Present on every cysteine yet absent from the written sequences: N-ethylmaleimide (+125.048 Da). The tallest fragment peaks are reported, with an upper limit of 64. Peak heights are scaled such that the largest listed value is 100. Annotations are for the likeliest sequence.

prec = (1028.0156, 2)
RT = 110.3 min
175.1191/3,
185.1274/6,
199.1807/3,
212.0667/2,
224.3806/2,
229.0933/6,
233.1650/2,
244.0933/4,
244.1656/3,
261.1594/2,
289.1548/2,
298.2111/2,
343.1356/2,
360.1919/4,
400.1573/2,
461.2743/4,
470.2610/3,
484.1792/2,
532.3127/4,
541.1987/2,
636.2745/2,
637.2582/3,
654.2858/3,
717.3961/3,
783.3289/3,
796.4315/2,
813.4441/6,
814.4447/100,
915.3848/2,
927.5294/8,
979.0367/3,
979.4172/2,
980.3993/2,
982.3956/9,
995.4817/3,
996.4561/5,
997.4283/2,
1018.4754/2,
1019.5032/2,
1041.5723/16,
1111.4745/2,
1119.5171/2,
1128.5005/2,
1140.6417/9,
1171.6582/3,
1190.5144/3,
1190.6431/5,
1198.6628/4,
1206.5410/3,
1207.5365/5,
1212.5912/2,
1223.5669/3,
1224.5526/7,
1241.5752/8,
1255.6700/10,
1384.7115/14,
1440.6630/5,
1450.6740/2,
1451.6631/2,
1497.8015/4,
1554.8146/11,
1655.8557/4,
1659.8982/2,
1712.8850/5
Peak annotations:
185.1274,y1
298.2111,y2
461.2743,y3
532.3127,y4
717.3961,y6
814.4447,y7
927.5294,y8
1041.5723,y9
1140.6417,y10
1255.6700,y11
1384.7115,y12
1497.8015,y13
1554.8146,y14
1655.8557,y15
1712.8850,y16
229.0933,b2
343.1356,b3
400.1573,b4
915.3848,b9
1128.5005,b11
1241.5752,b12
212.0667,b2-NH3
484.1792,b5-NH3
541.1987,b6-NH3
654.2858,b7-NH3
783.3289,b8-NH3
997.4283,b10-NH3
1111.4745,b11-NH3
1223.5669,b12-H2O
1224.5526,b12-NH3
1019.5032,p-NH3²⁺
Plausible peptides:
1) NNNGTGLEDVNIPGQAYLR(+10) | 0.99
PTMs: a heavy SILAC label on R19 | Formula: C80[13C]6H137N23[15N]4O31 | Matched intensity: 71% | Bonds covered: 16 of 18 | Protein's organism: Drosophila melanogaster | Precursor neutral mass: 2054.017 Da | Order not fixed by the main ion series: G14-Q15

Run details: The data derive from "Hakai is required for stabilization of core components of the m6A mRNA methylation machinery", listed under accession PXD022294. Source species: Drosophila melanogaster. The sample: strain: S2R+; material: cells; silac mix: Hakai knockdown (heavy) vs lacZ control knockdown (light), forward. The digest was prepared with trypsin. Precursors were fragmented using HCD; instrument: Q Exactive Plus.